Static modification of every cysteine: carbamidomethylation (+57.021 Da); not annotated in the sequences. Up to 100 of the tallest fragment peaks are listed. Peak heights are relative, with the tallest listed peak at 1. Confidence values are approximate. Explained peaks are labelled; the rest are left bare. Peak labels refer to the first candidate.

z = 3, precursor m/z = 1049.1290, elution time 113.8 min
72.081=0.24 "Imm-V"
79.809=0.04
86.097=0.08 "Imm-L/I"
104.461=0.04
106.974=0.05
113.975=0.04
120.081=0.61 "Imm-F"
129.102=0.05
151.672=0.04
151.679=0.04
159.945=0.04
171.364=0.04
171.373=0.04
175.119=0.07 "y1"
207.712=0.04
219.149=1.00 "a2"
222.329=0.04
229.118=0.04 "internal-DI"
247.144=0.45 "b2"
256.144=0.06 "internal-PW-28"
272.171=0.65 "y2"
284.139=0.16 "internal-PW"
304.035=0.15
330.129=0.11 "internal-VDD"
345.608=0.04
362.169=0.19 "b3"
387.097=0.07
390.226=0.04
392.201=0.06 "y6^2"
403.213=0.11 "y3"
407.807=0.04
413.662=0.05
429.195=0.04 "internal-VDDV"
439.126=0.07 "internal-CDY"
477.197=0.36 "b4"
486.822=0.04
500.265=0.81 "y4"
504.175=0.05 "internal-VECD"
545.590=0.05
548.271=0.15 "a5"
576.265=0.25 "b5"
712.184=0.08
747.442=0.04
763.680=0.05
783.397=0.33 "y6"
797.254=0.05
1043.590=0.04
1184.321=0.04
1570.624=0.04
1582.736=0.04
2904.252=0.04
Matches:
#1 FVDDVLM(ox)NGEGM(ox)KDIVECDYPWPMPR - 90%
Modified residues: oxidation on M7 and oxidation on M12; Elemental formula: C137H205N33O44S4; Precursor error: -1.6 ppm; Matched intensity: 80%; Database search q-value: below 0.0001; Protein's organism: Cryptococcus neoformans

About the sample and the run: Source species: Cryptococcus neoformans VNI. Sample conditions: strain: clinical isolate 2807 (VNI); material: cytoplasmic protein extract of yeast cells; medium: minimal medium. The proteins had been digested by trypsin. Instrument = Q Exactive HF.